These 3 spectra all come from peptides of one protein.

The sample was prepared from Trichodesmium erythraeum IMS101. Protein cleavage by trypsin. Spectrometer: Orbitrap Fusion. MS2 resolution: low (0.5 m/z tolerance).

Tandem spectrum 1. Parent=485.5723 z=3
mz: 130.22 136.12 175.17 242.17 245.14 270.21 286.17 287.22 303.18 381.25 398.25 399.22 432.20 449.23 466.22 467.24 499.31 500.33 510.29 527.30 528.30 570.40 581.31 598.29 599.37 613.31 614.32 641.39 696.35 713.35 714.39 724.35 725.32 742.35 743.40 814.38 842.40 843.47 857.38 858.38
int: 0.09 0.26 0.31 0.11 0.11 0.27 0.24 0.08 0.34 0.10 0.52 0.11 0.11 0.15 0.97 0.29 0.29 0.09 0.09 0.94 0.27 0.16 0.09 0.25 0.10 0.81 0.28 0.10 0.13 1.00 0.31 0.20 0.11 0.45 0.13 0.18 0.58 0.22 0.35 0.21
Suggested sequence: RIQEADEFYQR (0.99)
Peak identities: {"imm Y": 136.12, "y1": 175.17, "a2": 242.17, "b2": 270.21, "y2-17": 286.17, "y2": 303.18, "b3-17": 381.25, "b3": 398.25, "b3 isotope": 399.22, "y3-17": 449.23, "y3": 466.22, "y3 isotope": 467.24, "a4": 499.31, "b4-17": 510.29, "b4": 527.30, "b4 isotope": 528.30, "b5-17": 581.31, "b5": 598.29, "b5 isotope": 599.37, "y4": 613.31, "y4 isotope": 614.32, "b6-17": 696.35, "b6": 713.35, "b6 isotope": 714.39, "y5-18": 724.35, "y5-18 isotope": 725.32, "y5": 742.35, "y5 isotope": 743.40, "b7": 842.40, "b7 isotope": 843.47, "y6": 857.38, "y6 isotope": 858.38}

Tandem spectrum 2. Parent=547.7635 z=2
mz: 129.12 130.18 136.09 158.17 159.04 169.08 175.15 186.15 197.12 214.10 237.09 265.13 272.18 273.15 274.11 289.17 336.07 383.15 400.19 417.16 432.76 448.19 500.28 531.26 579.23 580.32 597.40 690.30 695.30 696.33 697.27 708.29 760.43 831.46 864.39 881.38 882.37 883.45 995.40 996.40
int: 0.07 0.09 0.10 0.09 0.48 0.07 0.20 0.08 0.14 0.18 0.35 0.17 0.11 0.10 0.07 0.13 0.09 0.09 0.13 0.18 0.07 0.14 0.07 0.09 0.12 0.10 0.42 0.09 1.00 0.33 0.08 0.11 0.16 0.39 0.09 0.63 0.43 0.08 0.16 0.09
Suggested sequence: VNWFMQNR (0.99)
Peak identities: {"y1-17": 158.17, "imm W": 159.04, "y1": 175.15, "a2": 186.15, "b2-17": 197.12, "b2": 214.10, "y2-17": 272.18, "y2": 289.17, "b3-17": 383.15, "b3": 400.19, "y3": 417.16, "y4-17": 531.26, "y5": 695.30, "y5 isotope": 696.33, "y6-17": 864.39, "y6": 881.38, "y6 isotope": 882.37, "y7": 995.40, "y7 isotope": 996.40}

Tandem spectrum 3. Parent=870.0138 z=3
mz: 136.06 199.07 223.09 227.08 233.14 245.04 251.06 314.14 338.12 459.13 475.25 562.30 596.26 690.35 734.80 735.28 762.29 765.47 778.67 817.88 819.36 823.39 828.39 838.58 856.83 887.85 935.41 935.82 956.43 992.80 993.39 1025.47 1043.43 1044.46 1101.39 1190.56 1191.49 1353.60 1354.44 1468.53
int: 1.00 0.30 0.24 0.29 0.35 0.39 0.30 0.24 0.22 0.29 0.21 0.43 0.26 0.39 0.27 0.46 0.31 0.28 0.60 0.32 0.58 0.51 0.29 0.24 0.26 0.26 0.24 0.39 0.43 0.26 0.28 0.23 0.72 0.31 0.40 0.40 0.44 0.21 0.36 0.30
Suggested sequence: EDYSEDGSAWDYFSHEQSHYR (0.99)
Peak identities: {"imm Y": 136.06, "b2-18": 227.08, "b2": 245.04, "y2": 338.12, "y3": 475.25, "y4": 562.30, "a5 or y9^2+": 596.26, "y5": 690.35, "y11^2+": 735.28, "b14-18^2+": 817.88, "y6": 819.36, "y15^2+": 935.82, "y7": 956.43, "y16^2+": 993.39, "y8-18": 1025.47, "y8": 1043.43, "y8 isotope": 1044.46, "y18^2+": 1101.39, "y9": 1190.56, "y10": 1353.60, "y11": 1468.53}

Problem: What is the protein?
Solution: Uncharacterized protein (Tery_1943, Q113X7).

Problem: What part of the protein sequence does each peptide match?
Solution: EDYSEDGSAWDYFSHEQSHYR (45-65), RIQEADEFYQR (345-355), VNWFMQNR (672-679).

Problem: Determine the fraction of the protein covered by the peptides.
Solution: Together they cover 40 out of 891 residues (4%).